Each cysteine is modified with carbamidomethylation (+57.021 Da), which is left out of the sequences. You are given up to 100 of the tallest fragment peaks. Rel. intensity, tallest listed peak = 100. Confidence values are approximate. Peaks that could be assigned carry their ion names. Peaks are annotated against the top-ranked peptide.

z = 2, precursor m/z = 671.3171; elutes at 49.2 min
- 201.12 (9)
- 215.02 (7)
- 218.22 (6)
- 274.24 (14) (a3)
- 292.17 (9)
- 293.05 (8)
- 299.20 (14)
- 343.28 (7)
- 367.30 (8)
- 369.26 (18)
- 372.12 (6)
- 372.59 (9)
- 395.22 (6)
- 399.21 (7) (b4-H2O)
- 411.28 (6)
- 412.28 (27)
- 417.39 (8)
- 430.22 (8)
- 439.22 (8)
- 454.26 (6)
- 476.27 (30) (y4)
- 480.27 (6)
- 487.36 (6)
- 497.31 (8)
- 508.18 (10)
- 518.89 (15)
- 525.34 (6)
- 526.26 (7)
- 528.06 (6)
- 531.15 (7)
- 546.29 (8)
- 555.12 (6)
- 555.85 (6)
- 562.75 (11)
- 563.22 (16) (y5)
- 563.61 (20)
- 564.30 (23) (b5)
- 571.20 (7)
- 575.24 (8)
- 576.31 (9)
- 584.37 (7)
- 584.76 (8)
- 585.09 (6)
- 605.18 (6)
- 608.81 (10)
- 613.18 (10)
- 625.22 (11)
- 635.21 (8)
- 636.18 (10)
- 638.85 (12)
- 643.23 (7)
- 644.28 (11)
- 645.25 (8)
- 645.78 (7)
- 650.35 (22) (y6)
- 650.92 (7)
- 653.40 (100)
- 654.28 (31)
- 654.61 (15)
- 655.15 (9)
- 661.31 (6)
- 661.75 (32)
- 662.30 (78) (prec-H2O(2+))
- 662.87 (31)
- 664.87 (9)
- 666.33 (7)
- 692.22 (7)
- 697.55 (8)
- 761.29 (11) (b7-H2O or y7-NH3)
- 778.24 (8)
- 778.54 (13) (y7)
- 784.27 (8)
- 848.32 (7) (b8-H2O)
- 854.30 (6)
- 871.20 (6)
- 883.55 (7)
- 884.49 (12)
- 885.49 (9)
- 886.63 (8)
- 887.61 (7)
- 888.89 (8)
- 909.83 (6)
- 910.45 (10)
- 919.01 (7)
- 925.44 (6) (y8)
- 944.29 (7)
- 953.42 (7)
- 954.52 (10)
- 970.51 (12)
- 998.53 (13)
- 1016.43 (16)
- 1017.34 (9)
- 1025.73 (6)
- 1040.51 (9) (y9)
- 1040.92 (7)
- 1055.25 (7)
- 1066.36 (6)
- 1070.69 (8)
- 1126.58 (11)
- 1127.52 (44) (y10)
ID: ITSDFQSSPTMK (99%)
Molecular formula: C57H92N14O21S
Matched intensity: 23%
Bond coverage: 7 of 11
Organism: Prymnesium parvum
Precursor neutral mass: 1340.620 Da
Residues the ladder does not order: I1-T2, P9-K12

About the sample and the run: Species of origin: Prymnesium parvum. Enzyme used for proteolysis: trypsin. Note that the data were acquired on Orbitrap Fusion with CID fragmentation. Fragment m/z values are accurate only to about 0.5.